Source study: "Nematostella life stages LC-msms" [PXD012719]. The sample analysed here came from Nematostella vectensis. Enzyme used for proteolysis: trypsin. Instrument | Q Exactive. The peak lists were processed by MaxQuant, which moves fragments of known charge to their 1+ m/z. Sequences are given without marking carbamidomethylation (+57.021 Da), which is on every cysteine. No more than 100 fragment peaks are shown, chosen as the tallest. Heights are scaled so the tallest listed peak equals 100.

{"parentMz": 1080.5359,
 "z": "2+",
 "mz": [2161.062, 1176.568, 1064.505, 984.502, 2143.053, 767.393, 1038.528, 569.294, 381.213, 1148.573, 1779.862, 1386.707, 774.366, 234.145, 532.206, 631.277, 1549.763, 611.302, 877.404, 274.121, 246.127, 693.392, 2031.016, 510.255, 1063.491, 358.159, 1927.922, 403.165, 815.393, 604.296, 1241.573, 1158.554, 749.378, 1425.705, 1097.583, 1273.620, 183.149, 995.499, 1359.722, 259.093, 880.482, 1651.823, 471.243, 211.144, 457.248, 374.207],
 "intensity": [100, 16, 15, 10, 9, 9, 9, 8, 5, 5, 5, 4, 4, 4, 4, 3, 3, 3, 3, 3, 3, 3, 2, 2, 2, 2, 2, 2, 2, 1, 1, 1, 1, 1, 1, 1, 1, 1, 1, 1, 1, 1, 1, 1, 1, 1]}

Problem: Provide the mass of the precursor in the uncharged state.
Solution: In daltons, 2159.057, from (m/z − 1.00728) × 2.

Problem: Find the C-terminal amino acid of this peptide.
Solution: Lysine, symbol K.

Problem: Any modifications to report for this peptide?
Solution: Negative.

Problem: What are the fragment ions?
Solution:
234.145,y2
381.213,y3
510.255,y4
611.302,y5
774.366,y6
984.502,y8
1097.583,y9
2031.016,y16
877.404,b7
1063.491,b8
1176.568,b9
1273.620,b10
1386.707,b11
1549.763,b12
1779.862,b14
1158.554,b9-H2O
1148.573,a9
374.207,internal PIY
604.296,internal PIYTE

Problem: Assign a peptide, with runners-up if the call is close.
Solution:
* ERVSFEEWLPIYTEFSK (confidence 0.99)

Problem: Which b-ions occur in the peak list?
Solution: b7, b8, b9, b10, b11, b12 and b14.

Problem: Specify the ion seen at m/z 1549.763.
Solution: The peak at m/z 1549.763 is the ion b12, which here means the first 12 residues (ERVSFEEWLPIY), charge 1+.

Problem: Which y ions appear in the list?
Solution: y2, y3, y4, y5, y6, y8, y9 and y16.